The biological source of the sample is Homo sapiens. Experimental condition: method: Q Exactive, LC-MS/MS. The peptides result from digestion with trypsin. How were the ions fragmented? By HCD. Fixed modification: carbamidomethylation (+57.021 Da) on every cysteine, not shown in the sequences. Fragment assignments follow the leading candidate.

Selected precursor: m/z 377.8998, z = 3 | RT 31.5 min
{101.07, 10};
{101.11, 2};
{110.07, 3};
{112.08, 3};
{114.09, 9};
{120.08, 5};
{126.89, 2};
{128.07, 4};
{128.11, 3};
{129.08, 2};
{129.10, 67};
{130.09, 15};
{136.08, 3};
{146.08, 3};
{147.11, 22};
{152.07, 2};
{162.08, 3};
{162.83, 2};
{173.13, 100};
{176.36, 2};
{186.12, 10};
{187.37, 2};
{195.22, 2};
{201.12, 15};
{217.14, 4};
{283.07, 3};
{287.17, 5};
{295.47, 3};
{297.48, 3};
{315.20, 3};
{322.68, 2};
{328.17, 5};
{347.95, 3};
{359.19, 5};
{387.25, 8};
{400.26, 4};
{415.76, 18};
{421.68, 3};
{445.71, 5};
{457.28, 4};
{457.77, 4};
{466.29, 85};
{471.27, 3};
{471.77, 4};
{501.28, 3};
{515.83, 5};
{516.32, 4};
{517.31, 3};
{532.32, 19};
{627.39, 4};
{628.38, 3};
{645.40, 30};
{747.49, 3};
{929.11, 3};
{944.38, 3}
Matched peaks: 147.11 (y1 +K); 532.32 (y4 +QRT); 645.40 (y5 +I); 387.25 (y6++ +K); 415.76 (y7++ +G); 466.29 (y8++ +T); 515.83 (y9++ +V); 201.12 (b2 +TV); 359.19 (b4 +TG); 129.10 (y1-H2O); 130.09 (y1-NH3); 627.39 (y5-H2O); 628.38 (y5-NH3); 457.28 (y8-H2O++); 457.77 (y8-NH3++); 173.13 (a2); 186.12 (GK internal); 287.17 (TGK internal); 400.26 (TGKI internal); 101.07 (immonium Q); 101.11 (immonium K)
Interpretation: TVTGKIQRTK
Est. probability: 99%
Modified residues: none
Formula: C48H90N16O15
Precursor mass error: +0.4 ppm
Intensity explained: 80%
Bond coverage: 7 of 9
Protein match: Acyl-coenzyme A synthetase ACSM2B, mitochondrial (ACSM2B, Q68CK6)